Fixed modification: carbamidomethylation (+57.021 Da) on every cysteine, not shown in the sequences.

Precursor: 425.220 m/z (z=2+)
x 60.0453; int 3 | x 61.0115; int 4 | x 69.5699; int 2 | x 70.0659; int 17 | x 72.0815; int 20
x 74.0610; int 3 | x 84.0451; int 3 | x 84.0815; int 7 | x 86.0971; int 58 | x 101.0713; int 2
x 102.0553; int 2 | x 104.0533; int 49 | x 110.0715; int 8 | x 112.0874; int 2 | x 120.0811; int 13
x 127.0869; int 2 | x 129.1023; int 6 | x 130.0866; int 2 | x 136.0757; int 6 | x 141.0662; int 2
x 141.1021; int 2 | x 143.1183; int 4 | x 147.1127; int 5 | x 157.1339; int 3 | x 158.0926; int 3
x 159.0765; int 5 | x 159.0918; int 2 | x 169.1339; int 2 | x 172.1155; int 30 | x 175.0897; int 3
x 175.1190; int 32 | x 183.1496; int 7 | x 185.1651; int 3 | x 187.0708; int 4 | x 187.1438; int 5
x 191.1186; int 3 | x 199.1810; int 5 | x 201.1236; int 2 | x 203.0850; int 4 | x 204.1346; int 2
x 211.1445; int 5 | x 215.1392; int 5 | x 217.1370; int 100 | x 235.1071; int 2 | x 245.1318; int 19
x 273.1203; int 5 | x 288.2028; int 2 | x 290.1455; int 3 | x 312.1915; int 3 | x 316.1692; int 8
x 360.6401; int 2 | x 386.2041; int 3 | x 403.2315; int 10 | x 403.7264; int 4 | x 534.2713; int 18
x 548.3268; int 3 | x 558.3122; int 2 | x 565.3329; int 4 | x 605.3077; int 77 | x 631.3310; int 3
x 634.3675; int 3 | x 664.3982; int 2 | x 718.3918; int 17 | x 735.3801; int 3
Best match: MLAMIDR
Confidence in the match: 0.99
Modified residues: none
Monoisotopic mass: 848.4248 Da
Assignments: a2 at 217.1370, y5 at 605.3077, immonium L/I at 86.0971, immonium M at 104.0533, y1 at 175.1190, b2 at 245.1318, y4 at 534.2713, y6 at 718.3918, y3 at 403.2315, b3 at 316.1692, y2-NH3 at 273.1203, internal AM at 203.0850, y2 at 290.1455, y1-NH3 at 158.0926, internal AM-CO at 175.0897, y3-NH3 at 386.2041, immonium R-NH3 at 112.0874

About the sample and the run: Source species: Methylocystis hydrogenophila. Sample details: strain: SC2; material: cells. Protein digestion was performed with trypsin. Tandem mass spectra were obtained on Q Exactive.